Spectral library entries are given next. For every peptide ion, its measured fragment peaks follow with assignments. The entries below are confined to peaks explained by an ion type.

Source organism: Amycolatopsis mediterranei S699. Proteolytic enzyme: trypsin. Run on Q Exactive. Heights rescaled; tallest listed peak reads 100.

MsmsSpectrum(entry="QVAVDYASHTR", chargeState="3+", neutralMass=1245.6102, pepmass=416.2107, peakList=[(110.072, 22, "imm. H"), (136.076, 100, "imm. Y"), (143.118, 97, "internal-VA-CO"), (171.113, 44, "internal-VA"), (175.119, 44, "y1"), (200.139, 39, "a2"), (207.114, 11, "y3²⁺"), (210.123, 10, "b2-H2O"), (211.108, 9, "b2-NH3"), (241.626, 8, "y4-H2O²⁺"), (251.102, 45, "internal-DY-CO"), (270.179, 8, "internal-VAV"), (276.167, 27, "y2"), (279.096, 8, "internal-DY"), (281.161, 12, "b3-H2O"), (367.681, 10, "y6²⁺"), (410.538, 12, "parent-NH3³⁺"), (413.223, 28, "y3"), (425.194, 11, "y7²⁺"), (495.252, 52, "b5-H2O"), (500.256, 81, "y4"), (571.294, 55, "y5"), (734.354, 22, "y6"), (849.379, 36, "y7")])
Probability correct: 0.99

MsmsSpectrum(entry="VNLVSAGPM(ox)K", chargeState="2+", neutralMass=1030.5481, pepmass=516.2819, peakList=[(72.081, 89, "imm. V"), (84.081, 11, "imm. K-NH3"), (86.097, 58, "imm. L/I"), (129.102, 12, "y1-H2O"), (147.113, 8, "y1"), (186.124, 9, "a2"), (197.092, 18, "b2-NH3"), (214.118, 100, "b2"), (327.202, 31, "b3"), (384.223, 9, "y4-CH4SO"), (391.199, 7, "y3"), (448.220, 9, "y4"), (455.263, 5, "y5-CH4SO"), (542.292, 30, "y6-CH4SO"), (606.290, 13, "y6"), (641.360, 14, "b7"), (754.446, 9, "y8-CH4SO")])
Probability correct: 0.99

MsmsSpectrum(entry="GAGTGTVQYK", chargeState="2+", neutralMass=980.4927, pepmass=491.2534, peakList=[(72.081, 100, "imm. V"), (74.060, 11, "imm. T"), (84.081, 24, "imm. K-NH3"), (101.071, 56, "a2"), (129.066, 36, "b2"), (129.102, 42, "y1-H2O"), (130.086, 14, "y1-NH3"), (131.081, 16, "internal-GT-CO"), (136.076, 6, "imm. Y"), (141.065, 7, "internal-GT-H2O"), (147.112, 29, "y1"), (159.076, 15, "internal-GT"), (186.087, 11, "b3"), (287.135, 5, "b4"), (310.175, 19, "y2"), (389.708, 9, "y7-H2O²⁺"), (418.218, 35, "y8-H2O²⁺"), (421.207, 9, "y3-NH3"), (438.235, 13, "y3"), (482.250, 18, "parent-H2O²⁺"), (526.259, 5, "b7-H2O"), (537.298, 9, "y4"), (638.351, 10, "y5"), (695.371, 41, "y6"), (796.413, 7, "y7"), (835.421, 12, "y8-H2O"), (853.438, 22, "y8")])
Probability correct: 0.99

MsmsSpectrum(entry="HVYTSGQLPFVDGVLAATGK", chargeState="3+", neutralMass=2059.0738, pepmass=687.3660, peakList=[(186.087, 6, "internal-GQ"), (204.133, 6, "y2"), (209.140, 5, "a2"), (217.133, 40, "internal-PF-CO"), (237.134, 8, "b2"), (245.128, 44, "internal-PF"), (272.123, 5, "internal-VDG"), (305.181, 14, "y3"), (314.147, 6, "b6-H2O²⁺"), (344.195, 14, "internal-PFV"), (376.218, 14, "y4"), (400.198, 5, "b3"), (447.254, 16, "y5"), (459.222, 18, "internal-PFVD"), (492.251, 15, "b9²⁺"), (501.245, 5, "b4"), (560.337, 18, "y6"), (570.267, 5, "b5-H2O"), (587.825, 31, "y12²⁺"), (588.276, 5, "b5"), (645.296, 15, "b6"), (716.429, 25, "y8"), (773.355, 100, "b7"), (831.456, 52, "y9"), (858.446, 8, "a8"), (886.437, 58, "b8"), (930.526, 42, "y10"), (1077.579, 23, "y11"), (1130.557, 7, "b10"), (1174.633, 59, "y12")])
Probability correct: 0.99

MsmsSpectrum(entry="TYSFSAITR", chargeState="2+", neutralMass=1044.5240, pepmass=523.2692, peakList=[(74.060, 5, "a1"), (86.097, 19, "imm. L/I"), (120.081, 8, "imm. F"), (136.076, 16, "imm. Y"), (158.093, 2, "y1-NH3"), (175.119, 11, "y1"), (207.112, 5, "internal-SF-CO"), (235.109, 1, "internal-SF"), (237.123, 100, "a2"), (251.103, 2, "internal-YS"), (259.139, 3, "y2-NH3"), (265.117, 16, "b2"), (276.166, 3, "y2"), (334.138, 4, "b3-H2O"), (352.149, 4, "b3"), (372.225, 1, "y3-NH3"), (382.209, 3, "y7-H2O²⁺"), (389.250, 4, "y3"), (460.289, 7, "y4"), (547.319, 22, "y5"), (694.387, 18, "y6"), (763.412, 4, "y7-H2O"), (781.419, 87, "y7"), (944.484, 2, "y8")])
Probability correct: 0.99

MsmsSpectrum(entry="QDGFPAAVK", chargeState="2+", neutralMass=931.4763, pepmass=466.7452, peakList=[(70.066, 38, "imm. P"), (72.081, 38, "imm. V"), (84.045, 15, "imm. Q-NH3"), (84.081, 24, "imm. K-NH3"), (101.071, 29, "a1"), (120.081, 100, "imm. F"), (129.102, 48, "y1-H2O"), (130.086, 14, "y1-NH3"), (147.113, 21, "y1"), (227.066, 7, "b2-NH3"), (240.134, 15, "internal-PAA"), (243.157, 9, "y5²⁺"), (246.180, 9, "y2"), (317.218, 8, "y3"), (339.202, 12, "internal-PAAV"), (457.741, 20, "parent-H2O²⁺"), (485.307, 68, "y5"), (598.258, 7, "b6-H2O"), (669.296, 14, "b7-H2O"), (689.398, 10, "y7")])
Probability correct: 0.99